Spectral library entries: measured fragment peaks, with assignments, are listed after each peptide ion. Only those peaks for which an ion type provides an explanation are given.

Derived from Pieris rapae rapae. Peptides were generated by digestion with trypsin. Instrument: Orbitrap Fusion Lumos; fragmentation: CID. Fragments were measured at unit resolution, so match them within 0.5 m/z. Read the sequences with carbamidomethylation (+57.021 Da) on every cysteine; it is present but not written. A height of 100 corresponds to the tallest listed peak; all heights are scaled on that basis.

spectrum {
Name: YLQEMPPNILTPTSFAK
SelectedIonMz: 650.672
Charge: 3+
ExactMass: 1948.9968
peak_mz: 325.78; RelativeIntensity: 18; label: y6++
peak_mz: 405.11; RelativeIntensity: 19; label: b3+
peak_mz: 489.39; RelativeIntensity: 8; label: y9++
peak_mz: 537.24; RelativeIntensity: 46; label: y10-H2O++
peak_mz: 543.88; RelativeIntensity: 34; label: b9++
peak_mz: 600.37; RelativeIntensity: 40; label: b10++
peak_mz: 634.45; RelativeIntensity: 77; label: y12-H2O++
peak_mz: 641.73; RelativeIntensity: 44; label: b11-H2O++
peak_mz: 643.81; RelativeIntensity: 100; label: y12++
peak_mz: 665.33; RelativeIntensity: 64; label: b5+
peak_mz: 699.62; RelativeIntensity: 25; label: b12++
peak_mz: 734.49; RelativeIntensity: 17; label: y7-NH3+ or a6+
peak_mz: 751.39; RelativeIntensity: 44; label: y7+
peak_mz: 752.39; RelativeIntensity: 23; label: y7+ 13C
peak_mz: 837.27; RelativeIntensity: 24; label: y15++
peak_mz: 864.45; RelativeIntensity: 27; label: y8+
peak_mz: 865.27; RelativeIntensity: 12; label: y8+ 13C
}
Est. probability: 99%